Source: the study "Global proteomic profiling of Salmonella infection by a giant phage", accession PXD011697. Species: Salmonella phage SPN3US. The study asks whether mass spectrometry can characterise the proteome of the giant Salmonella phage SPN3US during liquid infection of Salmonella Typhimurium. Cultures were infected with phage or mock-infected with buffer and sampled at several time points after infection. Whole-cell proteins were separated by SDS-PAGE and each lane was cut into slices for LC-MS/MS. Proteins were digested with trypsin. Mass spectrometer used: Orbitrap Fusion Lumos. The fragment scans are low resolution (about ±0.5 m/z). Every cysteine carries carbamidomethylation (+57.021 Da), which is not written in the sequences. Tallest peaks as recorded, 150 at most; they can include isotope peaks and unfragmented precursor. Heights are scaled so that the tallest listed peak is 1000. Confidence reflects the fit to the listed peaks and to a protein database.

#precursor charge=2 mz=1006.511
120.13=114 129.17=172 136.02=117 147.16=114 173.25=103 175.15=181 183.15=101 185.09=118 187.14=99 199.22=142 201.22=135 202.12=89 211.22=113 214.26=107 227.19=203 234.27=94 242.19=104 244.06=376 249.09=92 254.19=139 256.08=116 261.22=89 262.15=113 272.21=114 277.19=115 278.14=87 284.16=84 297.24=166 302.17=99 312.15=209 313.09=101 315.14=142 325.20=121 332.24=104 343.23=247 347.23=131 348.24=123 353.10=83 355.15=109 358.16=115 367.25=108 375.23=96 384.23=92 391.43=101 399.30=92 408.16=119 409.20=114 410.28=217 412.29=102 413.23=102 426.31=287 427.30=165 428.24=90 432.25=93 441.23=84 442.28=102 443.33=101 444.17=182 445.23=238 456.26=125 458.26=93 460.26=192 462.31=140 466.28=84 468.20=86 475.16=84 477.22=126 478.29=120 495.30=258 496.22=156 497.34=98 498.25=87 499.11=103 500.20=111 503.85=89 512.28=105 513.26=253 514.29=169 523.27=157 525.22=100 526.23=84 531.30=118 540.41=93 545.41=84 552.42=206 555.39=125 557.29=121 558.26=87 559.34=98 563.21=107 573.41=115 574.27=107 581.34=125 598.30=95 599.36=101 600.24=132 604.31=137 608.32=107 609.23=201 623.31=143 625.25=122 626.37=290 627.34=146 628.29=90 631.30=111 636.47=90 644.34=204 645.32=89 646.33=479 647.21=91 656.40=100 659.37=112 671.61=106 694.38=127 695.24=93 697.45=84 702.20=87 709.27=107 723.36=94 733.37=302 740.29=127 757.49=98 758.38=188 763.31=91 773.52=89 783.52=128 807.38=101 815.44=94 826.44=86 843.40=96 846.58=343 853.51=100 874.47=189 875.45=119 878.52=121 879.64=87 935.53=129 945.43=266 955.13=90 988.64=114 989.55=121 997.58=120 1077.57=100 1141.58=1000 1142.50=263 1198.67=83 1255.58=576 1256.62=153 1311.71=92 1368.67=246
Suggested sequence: AAIDDAIHQAQALAAGFNSK, fairly confident
Mods: none; Elemental formula: C87H138N26O29; Share of listed intensity explained: 12%; Cleavages seen: 10 of 19
Labelled peaks: 120.13 (imm. F), 147.16 (y1), 234.27 (y2), 256.08 (b3), 343.23 (a4), 353.10 (b4-H2O), 458.26 (a5), 468.20 (b5-H2O), 495.30 (y4), 552.42 (y5), 557.29 (b6), 623.31 (y6), 694.38 (y7), 807.38 (b8 or y8), 878.52 (y9), 879.64 (y9 isotope), 935.53 (b9), 997.58 (p-H2O++), 1077.57 (y11)